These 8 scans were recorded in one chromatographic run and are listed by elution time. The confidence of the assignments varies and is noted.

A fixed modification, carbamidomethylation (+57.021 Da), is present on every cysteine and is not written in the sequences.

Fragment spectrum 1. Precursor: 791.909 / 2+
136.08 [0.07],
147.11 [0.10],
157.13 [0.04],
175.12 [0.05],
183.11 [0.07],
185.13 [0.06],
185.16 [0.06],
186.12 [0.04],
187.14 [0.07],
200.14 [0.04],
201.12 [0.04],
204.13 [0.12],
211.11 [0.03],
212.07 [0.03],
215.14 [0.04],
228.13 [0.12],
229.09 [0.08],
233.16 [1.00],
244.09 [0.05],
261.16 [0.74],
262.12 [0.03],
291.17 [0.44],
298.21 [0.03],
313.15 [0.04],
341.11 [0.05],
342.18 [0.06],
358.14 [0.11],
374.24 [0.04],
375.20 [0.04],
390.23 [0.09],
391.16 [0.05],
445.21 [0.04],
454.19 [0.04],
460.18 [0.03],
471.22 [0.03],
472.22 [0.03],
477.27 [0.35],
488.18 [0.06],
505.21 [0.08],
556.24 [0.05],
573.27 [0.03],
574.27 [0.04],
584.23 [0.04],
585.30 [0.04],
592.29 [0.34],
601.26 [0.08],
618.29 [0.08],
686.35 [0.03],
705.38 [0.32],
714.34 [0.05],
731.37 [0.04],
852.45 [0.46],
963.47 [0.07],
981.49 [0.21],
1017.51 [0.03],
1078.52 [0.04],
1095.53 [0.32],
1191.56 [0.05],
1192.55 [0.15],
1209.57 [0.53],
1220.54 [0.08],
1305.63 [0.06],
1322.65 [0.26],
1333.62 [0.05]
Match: no confident match

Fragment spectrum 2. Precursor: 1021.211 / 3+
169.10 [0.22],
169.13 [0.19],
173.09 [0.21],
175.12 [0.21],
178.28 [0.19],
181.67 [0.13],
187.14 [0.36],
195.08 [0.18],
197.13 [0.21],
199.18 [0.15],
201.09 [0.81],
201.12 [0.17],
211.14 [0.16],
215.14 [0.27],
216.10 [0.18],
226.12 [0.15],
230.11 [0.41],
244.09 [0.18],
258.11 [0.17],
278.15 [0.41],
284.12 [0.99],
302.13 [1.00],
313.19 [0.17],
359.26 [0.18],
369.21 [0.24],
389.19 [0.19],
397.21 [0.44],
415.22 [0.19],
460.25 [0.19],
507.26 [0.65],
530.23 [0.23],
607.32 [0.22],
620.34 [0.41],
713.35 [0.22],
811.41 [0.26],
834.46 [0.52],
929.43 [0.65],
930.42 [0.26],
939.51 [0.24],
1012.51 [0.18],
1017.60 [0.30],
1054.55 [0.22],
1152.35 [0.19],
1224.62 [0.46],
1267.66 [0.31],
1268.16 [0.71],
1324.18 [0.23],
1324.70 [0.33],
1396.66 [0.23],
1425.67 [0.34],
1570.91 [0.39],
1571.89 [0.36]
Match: AETILSGTVIRPVEDGSQSSTVTIITQMK (0.90)
Molecular formula: C130H225N35O47S; Calculated mass: 3060.6013 Da; Explained intensity: 48%; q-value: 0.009
Explained peaks:
169.10 [0.22] [unassigned],
169.13 [0.19] [PV-CO internal],
173.09 [0.21] [a2],
175.12 [0.21] [unassigned],
178.28 [0.19] [unassigned],
181.67 [0.13] [unassigned],
187.14 [0.36] [TI-CO internal],
195.08 [0.18] [unassigned],
197.13 [0.21] [PV internal],
199.18 [0.15] [unassigned],
201.09 [0.81] [b2],
201.12 [0.17] [LS internal],
211.14 [0.16] [unassigned],
215.14 [0.27] [TI internal],
216.10 [0.18] [unassigned],
226.12 [0.15] [unassigned],
230.11 [0.41] [TQ internal],
244.09 [0.18] [unassigned],
258.11 [0.17] [unassigned],
278.15 [0.41] [y2],
284.12 [0.99] [b3-H2O],
302.13 [1.00] [b3],
313.19 [0.17] [unassigned],
359.26 [0.18] [unassigned],
369.21 [0.24] [unassigned],
389.19 [0.19] [y3-NH3],
397.21 [0.44] [b4-H2O],
415.22 [0.19] [b4],
460.25 [0.19] [unassigned],
507.26 [0.65] [y4],
530.23 [0.23] [unassigned],
607.32 [0.22] [unassigned],
620.34 [0.41] [y5],
713.35 [0.22] [unassigned],
811.41 [0.26] [unassigned],
834.46 [0.52] [unassigned],
929.43 [0.65] [unassigned],
930.42 [0.26] [unassigned],
939.51 [0.24] [unassigned],
1012.51 [0.18] [unassigned],
1017.60 [0.30] [unassigned],
1054.55 [0.22] [unassigned],
1152.35 [0.19] [unassigned],
1224.62 [0.46] [unassigned],
1267.66 [0.31] [y24²⁺],
1268.16 [0.71] [y24²⁺ M+1],
1324.18 [0.23] [unassigned],
1324.70 [0.33] [unassigned],
1396.66 [0.23] [unassigned],
1425.67 [0.34] [unassigned],
1570.91 [0.39] [unassigned],
1571.89 [0.36] [unassigned]

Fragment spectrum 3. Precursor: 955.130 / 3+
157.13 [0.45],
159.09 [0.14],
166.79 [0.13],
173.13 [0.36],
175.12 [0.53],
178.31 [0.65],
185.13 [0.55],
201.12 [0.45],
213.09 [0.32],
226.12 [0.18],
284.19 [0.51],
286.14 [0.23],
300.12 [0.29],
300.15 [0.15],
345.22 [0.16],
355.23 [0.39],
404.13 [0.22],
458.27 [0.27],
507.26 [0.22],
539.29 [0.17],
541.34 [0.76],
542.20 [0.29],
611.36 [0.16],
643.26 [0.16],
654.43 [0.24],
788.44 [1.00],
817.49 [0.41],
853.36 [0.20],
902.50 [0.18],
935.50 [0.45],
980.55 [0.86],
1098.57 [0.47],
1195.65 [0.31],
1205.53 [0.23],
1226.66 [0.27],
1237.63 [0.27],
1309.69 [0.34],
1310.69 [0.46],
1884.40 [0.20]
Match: ALVAVGEVCQDYDTDKYFPALGFGAR picked at isotope +1 (0.70); or ALVAVGEVCQ[Deamidated]DYDTDKYFPALGFGAR (0.15)
Deamidation and a 13C precursor both add about 1 Da.
Explained peaks under the best match:
157.13 [0.45] [a2],
159.09 [0.14] [unassigned],
166.79 [0.13] [unassigned],
173.13 [0.36] [unassigned],
175.12 [0.53] [y1],
178.31 [0.65] [unassigned],
185.13 [0.55] [b2],
201.12 [0.45] [unassigned],
213.09 [0.32] [unassigned],
226.12 [0.18] [unassigned],
284.19 [0.51] [b3],
286.14 [0.23] [VGE internal],
300.12 [0.29] [unassigned],
300.15 [0.15] [unassigned],
345.22 [0.16] [unassigned],
355.23 [0.39] [b4],
404.13 [0.22] [unassigned],
458.27 [0.27] [unassigned],
507.26 [0.22] [y5],
539.29 [0.17] [unassigned],
541.34 [0.76] [unassigned],
542.20 [0.29] [unassigned],
611.36 [0.16] [unassigned],
643.26 [0.16] [unassigned],
654.43 [0.24] [unassigned],
788.44 [1.00] [y8],
817.49 [0.41] [unassigned],
853.36 [0.20] [unassigned],
902.50 [0.18] [unassigned],
935.50 [0.45] [y9],
980.55 [0.86] [unassigned],
1098.57 [0.47] [y10],
1195.65 [0.31] [unassigned],
1205.53 [0.23] [unassigned],
1226.66 [0.27] [y11],
1237.63 [0.27] [unassigned],
1309.69 [0.34] [unassigned],
1310.69 [0.46] [unassigned],
1884.40 [0.20] [unassigned]

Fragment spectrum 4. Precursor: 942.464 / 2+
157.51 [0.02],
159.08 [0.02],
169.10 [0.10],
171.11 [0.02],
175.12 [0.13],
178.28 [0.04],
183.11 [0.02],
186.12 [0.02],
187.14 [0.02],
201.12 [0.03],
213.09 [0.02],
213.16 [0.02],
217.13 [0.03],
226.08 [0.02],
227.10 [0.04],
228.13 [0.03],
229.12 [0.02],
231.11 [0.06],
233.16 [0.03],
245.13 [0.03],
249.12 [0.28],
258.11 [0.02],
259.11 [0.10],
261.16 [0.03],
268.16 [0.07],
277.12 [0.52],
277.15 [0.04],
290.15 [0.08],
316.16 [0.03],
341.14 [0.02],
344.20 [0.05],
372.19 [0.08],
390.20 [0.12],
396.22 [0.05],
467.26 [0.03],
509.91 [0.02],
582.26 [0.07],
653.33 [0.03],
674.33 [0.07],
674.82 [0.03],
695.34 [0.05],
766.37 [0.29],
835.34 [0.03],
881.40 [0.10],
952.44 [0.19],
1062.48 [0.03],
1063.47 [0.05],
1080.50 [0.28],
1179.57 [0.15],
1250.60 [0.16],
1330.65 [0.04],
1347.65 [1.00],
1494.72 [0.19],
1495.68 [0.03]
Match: EFIFPAVQAN[Deamidated]AIYEDR (0.99)
Molecular formula: C87H126N20O27; Calculated mass: 1882.9101 Da; Explained intensity: 88%; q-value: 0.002
Explained peaks:
157.51 [0.02] [unassigned],
159.08 [0.02] [unassigned],
169.10 [0.10] [PA internal],
171.11 [0.02] [AV internal],
175.12 [0.13] [y1],
178.28 [0.04] [unassigned],
183.11 [0.02] [unassigned],
186.12 [0.02] [unassigned],
187.14 [0.02] [unassigned],
201.12 [0.03] [unassigned],
213.09 [0.02] [unassigned],
213.16 [0.02] [unassigned],
217.13 [0.03] [FP-CO internal],
226.08 [0.02] [unassigned],
227.10 [0.04] [unassigned],
228.13 [0.03] [VQ internal],
229.12 [0.02] [unassigned],
231.11 [0.06] [unassigned],
233.16 [0.03] [FI-CO internal],
245.13 [0.03] [FP internal],
249.12 [0.28] [a2],
258.11 [0.02] [AN[Deamidated]A internal],
259.11 [0.10] [b2-H2O],
261.16 [0.03] [FI internal],
268.16 [0.07] [PAV internal],
277.12 [0.52] [b2],
277.15 [0.04] [IY internal],
290.15 [0.08] [y2],
316.16 [0.03] [FPA internal],
341.14 [0.02] [unassigned],
344.20 [0.05] [unassigned],
372.19 [0.08] [b3-H2O],
390.20 [0.12] [b3],
396.22 [0.05] [PAVQ internal],
467.26 [0.03] [PAVQA internal],
509.91 [0.02] [unassigned],
582.26 [0.07] [y4],
653.33 [0.03] [unassigned],
674.33 [0.07] [y12²⁺],
674.82 [0.03] [unassigned],
695.34 [0.05] [y5],
766.37 [0.29] [y6],
835.34 [0.03] [unassigned],
881.40 [0.10] [y7],
952.44 [0.19] [y8],
1062.48 [0.03] [y9-H2O],
1063.47 [0.05] [y9-NH3],
1080.50 [0.28] [y9],
1179.57 [0.15] [y10],
1250.60 [0.16] [y11],
1330.65 [0.04] [unassigned],
1347.65 [1.00] [y12],
1494.72 [0.19] [y13],
1495.68 [0.03] [unassigned]

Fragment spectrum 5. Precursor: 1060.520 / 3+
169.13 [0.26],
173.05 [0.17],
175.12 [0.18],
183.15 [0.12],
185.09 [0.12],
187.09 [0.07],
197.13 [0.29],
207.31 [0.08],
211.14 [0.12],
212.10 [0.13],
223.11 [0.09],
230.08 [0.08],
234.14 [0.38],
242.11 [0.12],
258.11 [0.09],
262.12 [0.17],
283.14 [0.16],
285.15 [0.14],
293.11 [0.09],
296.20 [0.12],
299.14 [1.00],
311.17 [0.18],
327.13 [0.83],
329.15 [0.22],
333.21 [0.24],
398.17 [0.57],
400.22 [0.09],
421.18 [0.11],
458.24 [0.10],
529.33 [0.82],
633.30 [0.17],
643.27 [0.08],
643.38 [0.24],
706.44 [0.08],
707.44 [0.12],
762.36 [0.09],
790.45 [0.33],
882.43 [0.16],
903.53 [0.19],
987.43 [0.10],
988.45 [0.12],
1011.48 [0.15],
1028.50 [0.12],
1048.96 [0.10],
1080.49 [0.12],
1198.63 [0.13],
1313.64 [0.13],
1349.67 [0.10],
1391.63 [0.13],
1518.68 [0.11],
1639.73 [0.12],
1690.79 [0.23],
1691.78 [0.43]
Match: YYAVNFPLRDGIDDESYEQIFNPVVSK picked at isotope +1 (0.85)
Molecular formula: C146H212N34O46; Calculated mass: 3177.5295 Da; Explained intensity: 62%; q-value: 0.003
Explained peaks:
169.13 [0.26] [PV-CO internal],
173.05 [0.17] [DG internal],
175.12 [0.18] [unassigned],
183.15 [0.12] [PL-CO internal],
185.09 [0.12] [unassigned],
187.09 [0.07] [unassigned],
197.13 [0.29] [PV internal],
207.31 [0.08] [unassigned],
211.14 [0.12] [PL internal],
212.10 [0.13] [NP internal],
223.11 [0.09] [unassigned],
230.08 [0.08] [unassigned],
234.14 [0.38] [y2],
242.11 [0.12] [unassigned],
258.11 [0.09] [EQ internal],
262.12 [0.17] [NF internal],
283.14 [0.16] [unassigned],
285.15 [0.14] [AVN internal],
293.11 [0.09] [YE internal],
296.20 [0.12] [PVV internal],
299.14 [1.00] [a2],
311.17 [0.18] [NPV internal],
327.13 [0.83] [b2],
329.15 [0.22] [unassigned],
333.21 [0.24] [y3],
398.17 [0.57] [b3],
400.22 [0.09] [unassigned],
421.18 [0.11] [unassigned],
458.24 [0.10] [VNFP internal],
529.33 [0.82] [y5],
633.30 [0.17] [unassigned],
643.27 [0.08] [unassigned],
643.38 [0.24] [y6],
706.44 [0.08] [unassigned],
707.44 [0.12] [unassigned],
762.36 [0.09] [unassigned],
790.45 [0.33] [y7],
882.43 [0.16] [unassigned],
903.53 [0.19] [y8],
987.43 [0.10] [unassigned],
988.45 [0.12] [unassigned],
1011.48 [0.15] [unassigned],
1028.50 [0.12] [unassigned],
1048.96 [0.10] [unassigned],
1080.49 [0.12] [unassigned],
1198.63 [0.13] [unassigned],
1313.64 [0.13] [unassigned],
1349.67 [0.10] [unassigned],
1391.63 [0.13] [unassigned],
1518.68 [0.11] [unassigned],
1639.73 [0.12] [unassigned],
1690.79 [0.23] [unassigned],
1691.78 [0.43] [unassigned]

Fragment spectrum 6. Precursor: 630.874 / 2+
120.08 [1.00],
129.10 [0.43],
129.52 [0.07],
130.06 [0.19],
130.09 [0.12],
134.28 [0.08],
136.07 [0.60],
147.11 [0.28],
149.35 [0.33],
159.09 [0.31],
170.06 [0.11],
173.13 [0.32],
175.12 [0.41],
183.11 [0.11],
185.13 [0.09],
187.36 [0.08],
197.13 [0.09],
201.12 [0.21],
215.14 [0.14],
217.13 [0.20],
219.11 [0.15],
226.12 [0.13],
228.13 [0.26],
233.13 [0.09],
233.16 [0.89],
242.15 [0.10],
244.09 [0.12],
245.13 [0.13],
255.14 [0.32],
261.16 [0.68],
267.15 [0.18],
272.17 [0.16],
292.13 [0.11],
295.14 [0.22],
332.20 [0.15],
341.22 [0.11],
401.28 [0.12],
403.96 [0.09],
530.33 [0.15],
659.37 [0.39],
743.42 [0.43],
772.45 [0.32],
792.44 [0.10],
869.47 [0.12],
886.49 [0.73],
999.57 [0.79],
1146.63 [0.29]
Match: IFINIEELLR picked at isotope +1 (0.99)
Molecular formula: C59H98N14O16; Calculated mass: 1258.7285 Da; Explained intensity: 50%; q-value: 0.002
Explained peaks:
120.08 [1.00] [F immonium],
129.10 [0.43] [unassigned],
129.52 [0.07] [unassigned],
130.06 [0.19] [unassigned],
130.09 [0.12] [unassigned],
134.28 [0.08] [unassigned],
136.07 [0.60] [unassigned],
147.11 [0.28] [unassigned],
149.35 [0.33] [unassigned],
159.09 [0.31] [unassigned],
170.06 [0.11] [unassigned],
173.13 [0.32] [unassigned],
175.12 [0.41] [y1],
183.11 [0.11] [unassigned],
185.13 [0.09] [unassigned],
187.36 [0.08] [unassigned],
197.13 [0.09] [unassigned],
201.12 [0.21] [unassigned],
215.14 [0.14] [unassigned],
217.13 [0.20] [unassigned],
219.11 [0.15] [unassigned],
226.12 [0.13] [unassigned],
228.13 [0.26] [IN internal],
233.13 [0.09] [unassigned],
233.16 [0.89] [a2],
242.15 [0.10] [unassigned],
244.09 [0.12] [unassigned],
245.13 [0.13] [unassigned],
255.14 [0.32] [unassigned],
261.16 [0.68] [b2],
267.15 [0.18] [unassigned],
272.17 [0.16] [unassigned],
292.13 [0.11] [unassigned],
295.14 [0.22] [unassigned],
332.20 [0.15] [unassigned],
341.22 [0.11] [INI internal],
401.28 [0.12] [y3],
403.96 [0.09] [unassigned],
530.33 [0.15] [y4],
659.37 [0.39] [y5],
743.42 [0.43] [unassigned],
772.45 [0.32] [y6],
792.44 [0.10] [unassigned],
869.47 [0.12] [y7-NH3],
886.49 [0.73] [y7],
999.57 [0.79] [y8],
1146.63 [0.29] [y9]

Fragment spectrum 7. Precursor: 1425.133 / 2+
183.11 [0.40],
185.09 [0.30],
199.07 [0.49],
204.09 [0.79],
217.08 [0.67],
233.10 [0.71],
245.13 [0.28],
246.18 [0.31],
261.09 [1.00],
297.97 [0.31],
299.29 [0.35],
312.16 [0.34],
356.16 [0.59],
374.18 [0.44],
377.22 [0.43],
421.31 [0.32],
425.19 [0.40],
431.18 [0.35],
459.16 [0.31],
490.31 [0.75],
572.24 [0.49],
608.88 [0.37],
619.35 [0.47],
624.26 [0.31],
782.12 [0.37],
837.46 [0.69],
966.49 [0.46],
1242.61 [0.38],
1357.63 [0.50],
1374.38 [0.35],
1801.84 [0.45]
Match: EMLSEVDEDGSGEIDFEEFAELMVK picked at isotope +1 (0.90)
Molecular formula: C122H186N26O48S2; Calculated mass: 2847.2354 Da; Explained intensity: 61%; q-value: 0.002
Explained peaks:
183.11 [0.40] [unassigned],
185.09 [0.30] [unassigned],
199.07 [0.49] [SE-H2O internal],
204.09 [0.79] [unassigned],
217.08 [0.67] [SE internal],
233.10 [0.71] [a2],
245.13 [0.28] [unassigned],
246.18 [0.31] [y2],
261.09 [1.00] [b2],
297.97 [0.31] [unassigned],
299.29 [0.35] [unassigned],
312.16 [0.34] [unassigned],
356.16 [0.59] [b3-H2O],
374.18 [0.44] [b3],
377.22 [0.43] [y3],
421.31 [0.32] [unassigned],
425.19 [0.40] [unassigned],
431.18 [0.35] [SEVD internal],
459.16 [0.31] [unassigned],
490.31 [0.75] [y4],
572.24 [0.49] [b5-H2O],
608.88 [0.37] [unassigned],
619.35 [0.47] [y5],
624.26 [0.31] [unassigned],
782.12 [0.37] [unassigned],
837.46 [0.69] [y7],
966.49 [0.46] [y8],
1242.61 [0.38] [y10],
1357.63 [0.50] [y11],
1374.38 [0.35] [unassigned],
1801.84 [0.45] [unassigned]

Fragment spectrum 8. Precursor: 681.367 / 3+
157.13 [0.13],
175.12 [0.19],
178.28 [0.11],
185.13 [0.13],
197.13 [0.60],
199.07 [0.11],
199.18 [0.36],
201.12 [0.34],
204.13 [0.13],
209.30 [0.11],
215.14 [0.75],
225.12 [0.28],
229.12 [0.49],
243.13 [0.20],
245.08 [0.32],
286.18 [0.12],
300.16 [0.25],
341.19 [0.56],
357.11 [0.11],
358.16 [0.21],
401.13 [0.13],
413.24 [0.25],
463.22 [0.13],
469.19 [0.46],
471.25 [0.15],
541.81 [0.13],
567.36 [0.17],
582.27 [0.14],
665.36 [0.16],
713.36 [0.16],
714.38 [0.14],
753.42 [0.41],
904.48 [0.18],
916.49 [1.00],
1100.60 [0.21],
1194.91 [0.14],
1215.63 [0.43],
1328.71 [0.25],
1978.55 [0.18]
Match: ELEDLIIDAIYADIIHGK picked at isotope +1 (0.99)
Molecular formula: C93H149N21O30; Calculated mass: 2040.0779 Da; Explained intensity: 75%; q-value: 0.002
Explained peaks:
157.13 [0.13] [AI-CO internal],
175.12 [0.19] [unassigned],
178.28 [0.11] [unassigned],
185.13 [0.13] [AI internal],
197.13 [0.60] [unassigned],
199.07 [0.11] [unassigned],
199.18 [0.36] [unassigned],
201.12 [0.34] [DL-CO internal],
204.13 [0.13] [y2],
209.30 [0.11] [unassigned],
215.14 [0.75] [a2],
225.12 [0.28] [b2-H2O],
229.12 [0.49] [DL internal],
243.13 [0.20] [b2],
245.08 [0.32] [ED internal],
286.18 [0.12] [unassigned],
300.16 [0.25] [IDA internal],
341.19 [0.56] [y3],
357.11 [0.11] [unassigned],
358.16 [0.21] [LED internal],
401.13 [0.13] [unassigned],
413.24 [0.25] [IIDA internal],
463.22 [0.13] [DAIY internal],
469.19 [0.46] [b4-H2O],
471.25 [0.15] [unassigned],
541.81 [0.13] [y10-H2O²⁺],
567.36 [0.17] [y5],
582.27 [0.14] [b5-H2O],
665.36 [0.16] [y6-NH3],
713.36 [0.16] [b6],
714.38 [0.14] [unassigned],
753.42 [0.41] [y7],
904.48 [0.18] [unassigned],
916.49 [1.00] [y8],
1100.60 [0.21] [y10],
1194.91 [0.14] [unassigned],
1215.63 [0.43] [y11],
1328.71 [0.25] [y12],
1978.55 [0.18] [unassigned]

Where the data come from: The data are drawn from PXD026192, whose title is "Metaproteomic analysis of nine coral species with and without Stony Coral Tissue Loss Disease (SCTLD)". Sample conditions: organism: Dichocoenia stokesii; material: coral nubbin (tissue with skeleton). For digestion, trypsin was used. Instrument | Orbitrap Fusion Lumos.